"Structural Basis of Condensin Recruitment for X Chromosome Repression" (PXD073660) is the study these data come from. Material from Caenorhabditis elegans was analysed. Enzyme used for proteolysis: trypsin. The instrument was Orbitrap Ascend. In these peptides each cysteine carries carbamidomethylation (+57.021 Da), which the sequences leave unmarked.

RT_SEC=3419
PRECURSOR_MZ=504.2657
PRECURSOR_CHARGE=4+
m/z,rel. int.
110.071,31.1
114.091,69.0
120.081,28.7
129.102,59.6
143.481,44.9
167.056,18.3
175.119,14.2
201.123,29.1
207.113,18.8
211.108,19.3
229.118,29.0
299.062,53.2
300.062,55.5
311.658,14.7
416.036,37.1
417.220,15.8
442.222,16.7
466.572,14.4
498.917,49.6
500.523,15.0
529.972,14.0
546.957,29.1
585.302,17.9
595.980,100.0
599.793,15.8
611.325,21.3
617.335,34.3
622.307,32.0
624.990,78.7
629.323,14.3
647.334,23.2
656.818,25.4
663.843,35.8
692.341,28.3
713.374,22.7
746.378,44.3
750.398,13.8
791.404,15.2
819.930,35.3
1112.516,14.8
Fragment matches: 175.12 (y1 +R); 417.22 (y4 +GGQ); 617.34 (y6 +LS); 746.38 (y7 +E); 442.22 (y8^2 +H); 599.79 (y11^2 +DSL); 663.84 (y12^2 +K); 713.37 (y13^2 +V); 819.93 (y16^2 +GGV); 546.96 (y16^3); 595.98 (y17^3 +F); 624.99 (y18^3 +S); 229.12 (b2 +[Acetyl]-VS); 466.57 (b13^3); 211.11 (b2-H2O); 114.09 (a1); 201.12 (a2); 110.07 (immonium H); 120.08 (immonium F)
Leading candidate: [Acetyl]-VSFGGVVKDSLHELSGGQR
ID confidence: 75%